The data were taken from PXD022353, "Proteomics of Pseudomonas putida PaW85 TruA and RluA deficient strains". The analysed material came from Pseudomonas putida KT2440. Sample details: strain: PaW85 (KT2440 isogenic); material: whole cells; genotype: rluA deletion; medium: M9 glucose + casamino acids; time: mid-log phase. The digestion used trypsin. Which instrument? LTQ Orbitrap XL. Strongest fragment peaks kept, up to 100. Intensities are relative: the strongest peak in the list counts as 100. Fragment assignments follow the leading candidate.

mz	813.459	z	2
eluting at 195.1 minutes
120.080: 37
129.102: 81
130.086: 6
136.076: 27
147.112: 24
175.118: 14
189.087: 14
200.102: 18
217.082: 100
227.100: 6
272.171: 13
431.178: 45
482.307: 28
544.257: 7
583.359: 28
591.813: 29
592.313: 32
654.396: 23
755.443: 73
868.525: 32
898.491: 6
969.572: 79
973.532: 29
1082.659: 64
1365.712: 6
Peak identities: 175.118 -> y1+ +R, 272.171 -> y2+ +P, 482.307 -> y4+ +PI, 583.359 -> y5+ +T, 654.396 -> y6+ +A, 755.443 -> y7+ +T, 868.525 -> y8+ +L, 969.572 -> y9+ +T, 1082.659 -> y10+ +L, 217.082 -> b2+ +SE, 431.178 -> b4+ +VD, 544.257 -> b5+ +I, 189.087 -> a2+
Leading candidate: SEVDILTLTATPIPR, 0.99
Formula: C72H124N18O24 | Monoisotopic mass: 1624.9036 Da | Share of listed intensity explained: 63% | Cleavages seen: 11 of 14 | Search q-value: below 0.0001 | Protein match: Transcription-repair-coupling factor (mfd, Q88KZ1) | Position in protein: 749-763